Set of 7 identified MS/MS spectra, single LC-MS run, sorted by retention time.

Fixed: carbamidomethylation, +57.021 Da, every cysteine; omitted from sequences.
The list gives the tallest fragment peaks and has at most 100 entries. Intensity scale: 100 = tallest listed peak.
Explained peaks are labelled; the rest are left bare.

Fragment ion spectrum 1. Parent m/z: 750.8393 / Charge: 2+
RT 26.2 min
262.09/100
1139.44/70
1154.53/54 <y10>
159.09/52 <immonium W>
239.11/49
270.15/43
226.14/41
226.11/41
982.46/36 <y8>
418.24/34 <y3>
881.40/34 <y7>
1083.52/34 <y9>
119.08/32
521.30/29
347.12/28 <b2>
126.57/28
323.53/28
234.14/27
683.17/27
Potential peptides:
* WCATTANYDRDK (highly likely, 90%)
Chemical formula: C63H93N19O22S | Protein match: Matrix metalloproteinase-9 (MMP9, P14780) | Neutral mass: 1499.664 Da

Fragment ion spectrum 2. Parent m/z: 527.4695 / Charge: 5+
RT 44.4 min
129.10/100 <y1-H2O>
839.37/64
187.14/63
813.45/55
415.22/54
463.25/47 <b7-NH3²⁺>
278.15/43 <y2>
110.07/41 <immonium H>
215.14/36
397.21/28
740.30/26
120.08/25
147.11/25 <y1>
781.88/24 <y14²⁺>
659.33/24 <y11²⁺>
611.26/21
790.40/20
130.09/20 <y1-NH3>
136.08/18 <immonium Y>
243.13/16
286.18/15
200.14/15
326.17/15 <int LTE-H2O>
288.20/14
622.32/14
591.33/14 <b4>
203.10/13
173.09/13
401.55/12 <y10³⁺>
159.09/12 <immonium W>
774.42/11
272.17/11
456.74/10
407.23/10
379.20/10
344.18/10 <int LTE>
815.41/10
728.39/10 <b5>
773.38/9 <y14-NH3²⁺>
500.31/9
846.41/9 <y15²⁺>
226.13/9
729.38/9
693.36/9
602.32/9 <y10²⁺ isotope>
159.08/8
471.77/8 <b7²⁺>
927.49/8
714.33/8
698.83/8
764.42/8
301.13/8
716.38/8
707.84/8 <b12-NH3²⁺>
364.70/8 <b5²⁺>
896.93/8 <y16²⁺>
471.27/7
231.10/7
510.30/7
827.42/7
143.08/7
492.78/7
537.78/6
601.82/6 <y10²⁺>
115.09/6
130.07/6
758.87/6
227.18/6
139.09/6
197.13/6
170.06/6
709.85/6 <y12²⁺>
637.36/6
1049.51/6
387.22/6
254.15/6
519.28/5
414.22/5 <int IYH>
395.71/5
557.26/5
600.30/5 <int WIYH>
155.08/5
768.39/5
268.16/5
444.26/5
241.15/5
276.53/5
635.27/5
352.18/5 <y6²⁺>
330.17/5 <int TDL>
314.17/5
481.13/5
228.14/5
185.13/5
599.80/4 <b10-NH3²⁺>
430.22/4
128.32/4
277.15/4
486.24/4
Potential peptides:
* KWIYHLTEGSTDLRTEGRPDMK (almost certain, 99%)
Chemical formula: C115H181N33O36S | Protein match: Apolipoprotein M (APOM, O95445) | Neutral mass: 2632.311 Da

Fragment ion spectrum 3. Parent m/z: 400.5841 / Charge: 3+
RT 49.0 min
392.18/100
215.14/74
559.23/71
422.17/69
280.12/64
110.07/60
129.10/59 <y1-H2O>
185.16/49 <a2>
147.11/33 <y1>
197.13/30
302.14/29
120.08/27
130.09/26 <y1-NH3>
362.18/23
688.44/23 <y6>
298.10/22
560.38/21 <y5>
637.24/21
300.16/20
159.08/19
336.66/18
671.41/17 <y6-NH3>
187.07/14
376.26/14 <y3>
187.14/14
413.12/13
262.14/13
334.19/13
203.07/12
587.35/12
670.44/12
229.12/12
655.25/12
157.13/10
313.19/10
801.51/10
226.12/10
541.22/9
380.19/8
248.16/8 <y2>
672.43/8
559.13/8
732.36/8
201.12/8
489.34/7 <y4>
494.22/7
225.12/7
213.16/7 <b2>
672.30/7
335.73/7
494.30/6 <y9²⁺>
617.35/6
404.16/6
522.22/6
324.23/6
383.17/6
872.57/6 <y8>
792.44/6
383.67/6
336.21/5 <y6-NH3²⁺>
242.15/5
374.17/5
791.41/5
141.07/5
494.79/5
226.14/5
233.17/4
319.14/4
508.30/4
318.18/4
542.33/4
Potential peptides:
* VLDALQAIKTK (almost certain, 99%)
Chemical formula: C54H98N14O16 | Protein match: Carbonic anhydrase 1 (CA1, P00915) | Neutral mass: 1198.730 Da

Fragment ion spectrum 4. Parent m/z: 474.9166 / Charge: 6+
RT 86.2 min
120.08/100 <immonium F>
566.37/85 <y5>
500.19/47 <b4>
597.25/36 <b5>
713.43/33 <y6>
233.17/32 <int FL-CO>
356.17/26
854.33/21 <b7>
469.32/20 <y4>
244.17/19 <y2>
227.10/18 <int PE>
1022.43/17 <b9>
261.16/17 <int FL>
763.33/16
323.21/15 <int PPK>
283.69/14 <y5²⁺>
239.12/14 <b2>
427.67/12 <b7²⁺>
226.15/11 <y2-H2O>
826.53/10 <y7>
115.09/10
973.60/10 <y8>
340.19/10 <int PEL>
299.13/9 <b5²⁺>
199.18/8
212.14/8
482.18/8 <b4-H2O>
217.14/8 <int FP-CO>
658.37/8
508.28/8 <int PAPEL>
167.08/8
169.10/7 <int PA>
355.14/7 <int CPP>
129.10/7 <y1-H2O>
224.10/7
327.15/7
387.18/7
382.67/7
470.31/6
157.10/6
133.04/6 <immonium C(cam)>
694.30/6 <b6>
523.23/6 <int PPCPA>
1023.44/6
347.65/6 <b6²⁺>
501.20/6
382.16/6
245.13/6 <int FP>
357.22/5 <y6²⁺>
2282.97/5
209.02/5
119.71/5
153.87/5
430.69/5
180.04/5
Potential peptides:
* THTCPPCPAPELLGGPSVFLFPPKPK (highly likely, 90%)
Chemical formula: C132H202N32O34S2 | Neutral mass: 2843.456 Da

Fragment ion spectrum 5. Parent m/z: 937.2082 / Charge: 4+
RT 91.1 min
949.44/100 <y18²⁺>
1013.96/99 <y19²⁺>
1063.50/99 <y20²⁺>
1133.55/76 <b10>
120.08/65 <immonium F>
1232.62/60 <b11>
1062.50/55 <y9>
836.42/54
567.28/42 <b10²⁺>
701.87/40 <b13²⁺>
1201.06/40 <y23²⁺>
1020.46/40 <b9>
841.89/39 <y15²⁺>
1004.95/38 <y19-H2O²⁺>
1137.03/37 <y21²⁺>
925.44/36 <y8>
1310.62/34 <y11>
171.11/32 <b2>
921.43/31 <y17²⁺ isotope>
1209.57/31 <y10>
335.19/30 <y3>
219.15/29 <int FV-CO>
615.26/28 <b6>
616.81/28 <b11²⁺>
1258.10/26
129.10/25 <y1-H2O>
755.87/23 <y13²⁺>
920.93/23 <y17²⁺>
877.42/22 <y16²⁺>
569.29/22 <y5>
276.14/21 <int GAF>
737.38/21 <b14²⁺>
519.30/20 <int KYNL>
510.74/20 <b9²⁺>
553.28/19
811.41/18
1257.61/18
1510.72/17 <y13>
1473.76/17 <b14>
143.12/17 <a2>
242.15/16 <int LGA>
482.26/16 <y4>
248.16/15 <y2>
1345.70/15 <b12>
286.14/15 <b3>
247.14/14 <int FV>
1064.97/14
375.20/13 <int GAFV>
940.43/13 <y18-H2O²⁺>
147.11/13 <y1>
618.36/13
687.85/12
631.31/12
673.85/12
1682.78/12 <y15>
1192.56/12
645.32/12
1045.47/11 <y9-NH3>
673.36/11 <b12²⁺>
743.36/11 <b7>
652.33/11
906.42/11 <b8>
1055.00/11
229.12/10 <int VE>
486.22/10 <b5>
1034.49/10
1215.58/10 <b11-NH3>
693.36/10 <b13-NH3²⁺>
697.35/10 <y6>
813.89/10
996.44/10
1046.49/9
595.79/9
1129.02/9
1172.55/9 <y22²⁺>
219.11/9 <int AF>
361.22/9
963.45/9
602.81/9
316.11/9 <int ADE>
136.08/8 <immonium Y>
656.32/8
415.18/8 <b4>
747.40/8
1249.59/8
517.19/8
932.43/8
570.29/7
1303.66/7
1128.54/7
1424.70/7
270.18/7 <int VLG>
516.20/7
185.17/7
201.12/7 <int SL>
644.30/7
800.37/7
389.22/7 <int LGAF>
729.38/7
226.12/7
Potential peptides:
* VADEAEKYNLVLGAFVEGSAGDSLTFHNNQSFSTK (almost certain, 99%)
Chemical formula: C165H249N43O57 | Protein match: Ficolin-2 (FCN2, Q15485) | Neutral mass: 3744.804 Da

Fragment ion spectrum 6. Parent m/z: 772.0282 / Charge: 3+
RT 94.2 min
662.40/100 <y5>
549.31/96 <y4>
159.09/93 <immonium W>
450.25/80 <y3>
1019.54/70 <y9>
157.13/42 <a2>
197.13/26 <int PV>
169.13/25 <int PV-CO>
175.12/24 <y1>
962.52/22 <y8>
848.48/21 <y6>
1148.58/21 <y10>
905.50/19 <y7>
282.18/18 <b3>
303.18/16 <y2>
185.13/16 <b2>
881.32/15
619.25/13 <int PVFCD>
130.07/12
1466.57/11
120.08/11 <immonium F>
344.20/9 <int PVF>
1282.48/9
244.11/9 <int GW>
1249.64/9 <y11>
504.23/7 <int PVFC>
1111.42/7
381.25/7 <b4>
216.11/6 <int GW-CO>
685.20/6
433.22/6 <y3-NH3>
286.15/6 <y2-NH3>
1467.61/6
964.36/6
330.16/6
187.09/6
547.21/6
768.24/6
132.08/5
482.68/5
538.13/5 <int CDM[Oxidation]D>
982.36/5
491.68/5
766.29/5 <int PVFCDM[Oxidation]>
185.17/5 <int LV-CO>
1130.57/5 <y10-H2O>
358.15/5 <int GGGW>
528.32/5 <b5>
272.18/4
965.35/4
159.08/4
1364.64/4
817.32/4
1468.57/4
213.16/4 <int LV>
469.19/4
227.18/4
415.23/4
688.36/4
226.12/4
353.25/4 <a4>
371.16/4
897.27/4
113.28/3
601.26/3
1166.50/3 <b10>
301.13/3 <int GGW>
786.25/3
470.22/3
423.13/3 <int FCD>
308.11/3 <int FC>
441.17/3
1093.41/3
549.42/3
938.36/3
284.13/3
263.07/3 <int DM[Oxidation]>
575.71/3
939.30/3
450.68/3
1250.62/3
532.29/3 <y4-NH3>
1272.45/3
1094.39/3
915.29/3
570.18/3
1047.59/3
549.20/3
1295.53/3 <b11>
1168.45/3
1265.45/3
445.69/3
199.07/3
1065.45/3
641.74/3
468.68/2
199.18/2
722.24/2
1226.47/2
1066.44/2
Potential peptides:
* ALPVFCDM[Oxidation]DTEGGGWLVFQR (almost certain, 99%)
Chemical formula: C103H152N26O31S2 | Protein match: Ficolin-3 (FCN3, O75636) | Neutral mass: 2313.063 Da

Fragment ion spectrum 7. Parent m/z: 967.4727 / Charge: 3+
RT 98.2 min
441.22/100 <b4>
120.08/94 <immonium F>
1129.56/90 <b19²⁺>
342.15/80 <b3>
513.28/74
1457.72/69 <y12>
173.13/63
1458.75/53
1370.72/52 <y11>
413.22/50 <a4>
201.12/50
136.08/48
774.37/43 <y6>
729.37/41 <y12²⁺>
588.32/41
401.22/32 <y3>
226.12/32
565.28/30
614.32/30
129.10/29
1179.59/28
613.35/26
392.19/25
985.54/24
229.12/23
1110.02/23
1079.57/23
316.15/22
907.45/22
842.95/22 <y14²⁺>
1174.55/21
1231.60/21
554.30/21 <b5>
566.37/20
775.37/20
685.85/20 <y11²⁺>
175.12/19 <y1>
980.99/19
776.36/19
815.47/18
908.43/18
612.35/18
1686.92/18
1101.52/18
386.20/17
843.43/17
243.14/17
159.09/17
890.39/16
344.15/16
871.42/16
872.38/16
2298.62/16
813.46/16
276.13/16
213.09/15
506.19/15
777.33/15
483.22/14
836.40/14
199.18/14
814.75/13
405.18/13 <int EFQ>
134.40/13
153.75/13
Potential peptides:
* [Gln->pyro-Glu]-QMVVLEEEFQNISPEELKMELPER (highly likely, 90%)
Chemical formula: C127H202N30O43S2 | Protein match: Glia maturation factor gamma (GMFG, O60234) | Neutral mass: 2899.396 Da

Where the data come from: organism=Homo sapiens. Experimental condition: material: hemodialysis membrane eluate; clinical group: end stage renal disease; treatment: hemodialysis; extract: chaotropic buffer elution; time: day 5; method: Orbitrap Exploris 480 with FAIMS. Protease for the digest: trypsin. Peptides were fragmented with HCD.